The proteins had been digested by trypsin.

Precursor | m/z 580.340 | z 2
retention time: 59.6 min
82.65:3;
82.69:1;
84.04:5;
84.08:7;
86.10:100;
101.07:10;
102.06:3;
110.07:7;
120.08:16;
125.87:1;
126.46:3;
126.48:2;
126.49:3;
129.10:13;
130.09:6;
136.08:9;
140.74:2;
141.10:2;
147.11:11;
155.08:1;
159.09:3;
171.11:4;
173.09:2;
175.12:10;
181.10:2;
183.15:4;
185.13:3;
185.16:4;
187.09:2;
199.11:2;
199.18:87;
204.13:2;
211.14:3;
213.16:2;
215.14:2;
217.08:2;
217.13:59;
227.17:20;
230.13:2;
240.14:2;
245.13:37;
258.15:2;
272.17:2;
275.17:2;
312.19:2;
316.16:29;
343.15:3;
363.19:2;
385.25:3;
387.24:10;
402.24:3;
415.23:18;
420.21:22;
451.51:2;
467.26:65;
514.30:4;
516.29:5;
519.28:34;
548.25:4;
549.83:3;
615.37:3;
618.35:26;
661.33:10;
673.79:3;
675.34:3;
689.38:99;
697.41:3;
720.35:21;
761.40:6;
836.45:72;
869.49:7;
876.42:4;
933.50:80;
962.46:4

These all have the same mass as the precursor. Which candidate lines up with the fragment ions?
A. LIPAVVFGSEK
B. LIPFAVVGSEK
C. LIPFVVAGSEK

The answer is B. Matched b and y ions per candidate: 7 for A, 10 for B and 8 for C.

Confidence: secure, 99%
Fragment assignments: y1 +K (147.11); y3 +SE (363.19); y4 +G (420.21); y5 +V (519.28); y6 +V (618.35); y7 +A (689.38); y8 +F (836.45); y9 +P (933.50); y9²⁺ (467.26); b2 +LI (227.17); y1-H2O (129.10); y1-NH3 (130.09); y2-H2O (258.15); a2 (199.18); AV internal (171.11); IP-CO internal (183.15); IP internal (211.14); SE internal (217.08); PF-CO internal (217.13); PF internal (245.13); PFA internal (316.16); PFAV internal (415.23); PFAVV internal (514.30); immonium E-H2O (84.04); immonium K-NH3 (84.08); immonium L/I (86.10); immonium E (102.06); immonium F (120.08)